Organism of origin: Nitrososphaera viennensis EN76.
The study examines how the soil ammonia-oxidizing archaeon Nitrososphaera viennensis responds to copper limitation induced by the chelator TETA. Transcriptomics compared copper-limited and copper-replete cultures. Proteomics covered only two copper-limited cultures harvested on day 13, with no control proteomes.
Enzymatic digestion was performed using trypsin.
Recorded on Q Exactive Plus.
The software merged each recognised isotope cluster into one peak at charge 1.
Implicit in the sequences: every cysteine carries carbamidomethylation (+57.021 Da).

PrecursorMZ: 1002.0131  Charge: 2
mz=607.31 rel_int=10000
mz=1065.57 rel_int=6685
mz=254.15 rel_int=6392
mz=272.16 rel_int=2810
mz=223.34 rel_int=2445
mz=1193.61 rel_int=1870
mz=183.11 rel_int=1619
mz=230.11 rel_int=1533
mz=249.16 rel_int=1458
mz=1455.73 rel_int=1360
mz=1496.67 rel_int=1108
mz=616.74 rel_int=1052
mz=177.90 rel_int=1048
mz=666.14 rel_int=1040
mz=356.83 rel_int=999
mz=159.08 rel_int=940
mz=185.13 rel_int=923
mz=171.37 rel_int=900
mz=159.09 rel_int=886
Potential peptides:
  LSALYFDGAPFTLPFTDK (probable)
Modified residues: none | Precursor mass error: +1.4 ppm | Bonds covered: 5 of 17 | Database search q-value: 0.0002 | From protein: Uncharacterized protein (NVIE_011220, A0A060HIK0) | Location: 295-312 | Protein's organism: Nitrososphaera viennensis | Neutral mass: 2002.012 Da | Order not fixed by the main ion series: L1-A3, L4-Y5, F6-D7, G8-A9, P10-L13, P14-K18
Interpreted peaks: 159.08 -> internal-SA | 183.11 -> b2-H2O | 185.13 -> internal-AL | 254.15 -> b3-H2O | 272.16 -> b3 | 607.31 -> y5 | 1065.57 -> y9 | 1193.61 -> y11 | 1455.73 -> y13